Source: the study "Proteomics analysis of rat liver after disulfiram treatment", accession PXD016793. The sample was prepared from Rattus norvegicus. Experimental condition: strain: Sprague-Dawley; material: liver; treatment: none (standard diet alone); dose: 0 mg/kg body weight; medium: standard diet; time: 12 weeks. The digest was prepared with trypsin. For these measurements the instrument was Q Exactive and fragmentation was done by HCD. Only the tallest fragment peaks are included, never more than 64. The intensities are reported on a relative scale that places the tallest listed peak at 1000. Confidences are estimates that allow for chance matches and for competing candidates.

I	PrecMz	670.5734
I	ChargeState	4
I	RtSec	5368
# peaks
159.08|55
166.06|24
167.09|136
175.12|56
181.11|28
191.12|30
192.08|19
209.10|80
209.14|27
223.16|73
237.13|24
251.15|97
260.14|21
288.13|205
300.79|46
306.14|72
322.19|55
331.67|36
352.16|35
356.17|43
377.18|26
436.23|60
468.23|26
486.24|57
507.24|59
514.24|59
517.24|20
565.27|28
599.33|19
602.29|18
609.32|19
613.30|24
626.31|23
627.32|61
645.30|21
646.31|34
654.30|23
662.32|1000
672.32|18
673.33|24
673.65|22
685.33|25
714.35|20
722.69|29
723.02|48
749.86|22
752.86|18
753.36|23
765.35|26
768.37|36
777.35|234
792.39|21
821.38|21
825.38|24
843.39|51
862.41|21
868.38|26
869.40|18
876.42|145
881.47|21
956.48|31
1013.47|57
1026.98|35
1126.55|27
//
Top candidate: GTFAHLSELH(cam)C(cam)DKLHVDPENFR (0.60); or GTFAHLSELHC(cam)DK(cam)LHVDPENFR (0.15)
The doubt is over which residue is modified.
Explained peaks under the best match: y1 = 175.12, y2 = 322.19, y3 = 436.23, y4 = 565.27, y5 = 662.32, y5²⁺ = 331.67, y6 = 777.35, y7 = 876.42, y8 = 1013.47, y8²⁺ = 507.24, y9 = 1126.55, y13²⁺ = 862.41, y16²⁺ = 1026.98, y17³⁺ = 722.69, y18³⁺ = 768.37, b2 = 159.08, b3 = 306.14, b4 = 377.18, b5 = 514.24, b6 = 627.32, b7 = 714.35, b8 = 843.39, b9 = 956.48, y5-NH3 = 645.30, b3-H2O = 288.13, b8-H2O = 825.38, a5 = 486.24, a6 = 599.33, internal AH-CO = 181.11, internal AH = 209.10, internal HV-CO = 209.14, internal HL-CO = 223.16, internal HV = 237.13, internal HL = 251.15, internal HVD = 352.16, internal FAH = 356.17, internal C(cam)DKL = 517.24, y17³⁺ M+1 = 723.02